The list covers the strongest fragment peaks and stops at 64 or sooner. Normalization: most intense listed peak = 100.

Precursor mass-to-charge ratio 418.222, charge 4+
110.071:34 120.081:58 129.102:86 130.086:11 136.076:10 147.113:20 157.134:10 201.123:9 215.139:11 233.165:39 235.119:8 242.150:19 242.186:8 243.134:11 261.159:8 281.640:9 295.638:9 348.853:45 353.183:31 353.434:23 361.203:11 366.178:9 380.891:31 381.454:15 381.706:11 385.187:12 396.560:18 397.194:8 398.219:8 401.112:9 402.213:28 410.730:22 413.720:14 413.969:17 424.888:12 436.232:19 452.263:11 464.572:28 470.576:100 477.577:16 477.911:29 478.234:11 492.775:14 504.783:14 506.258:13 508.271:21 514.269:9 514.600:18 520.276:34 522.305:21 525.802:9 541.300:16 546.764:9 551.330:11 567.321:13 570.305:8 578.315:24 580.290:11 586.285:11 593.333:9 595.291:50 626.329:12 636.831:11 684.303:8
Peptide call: FLHLDSHSSLERTK (prob. 99%)
Modified residues: none
Matched intensity: 52%
Cleavages seen: 7 of 13
Neutral mass: 1668.859 Da
Order not shown by the fragments: S6-H7, S8-T13
Interpreted peaks: 147.11 is y1, 410.73 is y7++, 348.85 is y9+++, 580.29 is y10++, 636.83 is y11++, 424.89 is y11+++, 470.58 is y12+++, 353.18 is y12++++, 508.27 is y13+++, 381.45 is y13++++, 261.16 is b2, 398.22 is b3, 626.33 is b5, 129.10 is y1-H2O, 130.09 is y1-NH3, 402.21 is y7-NH3++, 233.17 is a2, 413.72 is precursor-H2O++++, 413.97 is precursor-NH3++++, 366.18 is internal HLD, 110.07 is imm H, 120.08 is imm F, 353.43 is y12++++ isotope, 381.71 is y13++++ isotope

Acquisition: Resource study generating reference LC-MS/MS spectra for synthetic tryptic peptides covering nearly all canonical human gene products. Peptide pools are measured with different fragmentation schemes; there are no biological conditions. The sample: run type: standard. Precursors were fragmented using HCD. Material: synthetic peptides.